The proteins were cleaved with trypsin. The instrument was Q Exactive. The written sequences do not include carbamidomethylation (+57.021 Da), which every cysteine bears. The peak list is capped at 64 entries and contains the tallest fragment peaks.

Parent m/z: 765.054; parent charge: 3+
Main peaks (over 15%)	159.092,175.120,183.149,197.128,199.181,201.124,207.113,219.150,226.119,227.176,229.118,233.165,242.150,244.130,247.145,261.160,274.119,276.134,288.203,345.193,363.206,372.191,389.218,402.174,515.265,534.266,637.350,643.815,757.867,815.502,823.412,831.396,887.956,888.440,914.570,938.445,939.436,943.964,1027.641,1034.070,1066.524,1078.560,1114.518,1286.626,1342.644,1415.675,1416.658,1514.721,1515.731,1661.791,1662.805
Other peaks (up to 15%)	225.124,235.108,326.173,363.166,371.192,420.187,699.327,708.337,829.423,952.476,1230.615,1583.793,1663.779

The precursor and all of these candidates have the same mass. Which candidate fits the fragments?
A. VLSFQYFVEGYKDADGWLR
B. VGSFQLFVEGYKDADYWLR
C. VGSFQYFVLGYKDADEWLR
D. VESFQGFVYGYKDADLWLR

VGSFQLFVEGYKDADYWLR, option B.

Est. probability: 0.99
Peak annotations:
  637.350 y4
  938.445 y7
  175.120 y1
  1286.626 y10
  823.412 y6
  1415.675 y11
  831.396 y13(2+)
  643.815 y10(2+)
  1515.731 y12 isotope
  757.867 y12(2+)
  1514.721 y12
  389.218 internal FQL
  1066.524 y8
  1662.805 y13 isotope
  159.092 immonium W
  288.203 y2
  226.119 b3-H2O
  244.130 b3
  887.956 y14(2+)
  1661.791 y13
  420.187 internal GSFQ
  708.337 y11(2+)
  363.166 internal SFQ
  699.327 y11-H2O(2+)